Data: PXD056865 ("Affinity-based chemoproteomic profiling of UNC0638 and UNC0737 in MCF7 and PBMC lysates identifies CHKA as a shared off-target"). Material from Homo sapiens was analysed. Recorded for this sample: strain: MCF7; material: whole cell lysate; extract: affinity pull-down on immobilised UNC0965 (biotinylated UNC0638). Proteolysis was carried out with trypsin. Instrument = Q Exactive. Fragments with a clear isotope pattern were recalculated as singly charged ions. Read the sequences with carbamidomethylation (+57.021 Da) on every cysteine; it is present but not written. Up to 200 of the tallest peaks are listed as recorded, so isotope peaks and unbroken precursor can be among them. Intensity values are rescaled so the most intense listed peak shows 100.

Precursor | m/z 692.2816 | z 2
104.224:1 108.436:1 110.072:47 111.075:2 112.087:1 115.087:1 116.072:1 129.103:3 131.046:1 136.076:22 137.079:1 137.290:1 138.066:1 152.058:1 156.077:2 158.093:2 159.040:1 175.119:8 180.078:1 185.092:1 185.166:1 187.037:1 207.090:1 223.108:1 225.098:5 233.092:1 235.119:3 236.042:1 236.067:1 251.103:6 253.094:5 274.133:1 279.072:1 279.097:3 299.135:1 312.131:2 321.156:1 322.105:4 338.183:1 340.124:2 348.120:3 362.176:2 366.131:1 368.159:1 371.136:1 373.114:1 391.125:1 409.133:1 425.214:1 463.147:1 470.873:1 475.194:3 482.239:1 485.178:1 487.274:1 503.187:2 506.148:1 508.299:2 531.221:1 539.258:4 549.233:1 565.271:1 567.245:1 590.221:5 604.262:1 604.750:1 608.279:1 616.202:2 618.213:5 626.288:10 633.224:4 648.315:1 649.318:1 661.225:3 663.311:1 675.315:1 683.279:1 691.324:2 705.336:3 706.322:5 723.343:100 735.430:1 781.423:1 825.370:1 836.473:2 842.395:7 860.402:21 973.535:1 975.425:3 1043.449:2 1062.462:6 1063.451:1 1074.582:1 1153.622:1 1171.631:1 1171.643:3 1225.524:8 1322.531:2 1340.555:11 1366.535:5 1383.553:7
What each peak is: 175.119: y1 +R | 338.183: y2 +Y | 425.214: y3 +S | 482.239: y4 +G | 539.258: y5 +G | 626.288: y6 +S | 723.343: y7 +P | 362.176: y7^2 | 860.402: y8 +H | 975.425: y9 +D | 1062.462: y10 +S | 1225.524: y11 +Y | 159.040: b1 +(+43.01)-D | 322.105: b2 +Y | 409.133: b3 +S | 661.225: b5 +DH | 158.093: y1-NH3 | 321.156: y2-NH3 | 608.279: y6-H2O | 705.336: y7-H2O | 706.322: y7-NH3 | 842.395: y8-H2O | 604.262: y11-H2O^2 | 604.750: y11-NH3^2 | 391.125: b3-H2O | 506.148: b4-H2O | 131.046: a1 | 633.224: a5 | 683.279: precursor-H2O^2 | 1383.553: precursor | 185.092: PS internal | 223.108: YS-CO internal | 225.098: DH-CO internal | 233.092: YS-H2O internal | 235.119: HP internal | 251.103: YS internal | 253.094: DH internal | 299.135: PSGG internal | 340.124: SDH internal | 348.120: YSD-H2O internal | 366.131: YSD internal | 503.187: YSDH internal | 549.233: PSGGSY internal | 110.072: imm H | 112.087: imm R-NH3 | 136.076: imm Y | 111.075: imm H isotope | 137.079: imm Y isotope
Best hit: (+43.01)-DYSDHPSGGSYR
Confidence: 0.90
Mods: carbamylation on the N-terminus